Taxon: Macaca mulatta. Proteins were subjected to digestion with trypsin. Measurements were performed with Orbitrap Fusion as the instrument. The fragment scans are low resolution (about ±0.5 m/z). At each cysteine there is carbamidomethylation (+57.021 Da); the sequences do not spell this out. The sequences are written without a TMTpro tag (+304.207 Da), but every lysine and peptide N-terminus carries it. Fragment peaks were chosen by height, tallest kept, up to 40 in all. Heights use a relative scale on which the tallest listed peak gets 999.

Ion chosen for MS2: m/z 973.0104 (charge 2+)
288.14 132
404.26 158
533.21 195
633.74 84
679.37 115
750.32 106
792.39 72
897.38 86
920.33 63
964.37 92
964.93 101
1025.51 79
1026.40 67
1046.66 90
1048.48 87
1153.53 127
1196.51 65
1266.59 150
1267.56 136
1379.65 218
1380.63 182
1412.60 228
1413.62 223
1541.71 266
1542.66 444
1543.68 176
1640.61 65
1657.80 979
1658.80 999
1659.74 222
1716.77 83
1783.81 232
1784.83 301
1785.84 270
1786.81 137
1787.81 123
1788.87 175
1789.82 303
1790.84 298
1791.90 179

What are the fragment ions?
288.14 is y2, 679.37 is y5, 792.39 is y6, 920.33 is y7, 1048.48 is y8, 1412.60 is y11, 1541.71 is y12, 404.26 is b1, 533.21 is b2, 750.32 is b4, 897.38 is b5, 1025.51 is b6, 1153.53 is b7, 1266.59 is b8, 1379.65 is b9, 1542.66 is b10, 1657.80 is b11, 1640.61 is b11-NH3, 964.93 is parent-NH3++, 1267.56 is b8 M+1, 1380.63 is b9 M+1, 1413.62 is y11 M+1, 1543.68 is b10 M+1, 1658.80 is b11 M+1

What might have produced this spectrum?
#1 VEGCFQQLLYDIR (confident, 99%)

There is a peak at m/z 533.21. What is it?
The ion at m/z 533.21 is b2, corresponding to the first 2 residues (VE), charge 1+.

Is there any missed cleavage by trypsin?
None present.

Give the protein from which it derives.
Tetraspanin (TSPAN1, A0A5F8ABB2), residues 196 to 208 (not unique: other genes encoding it, 1).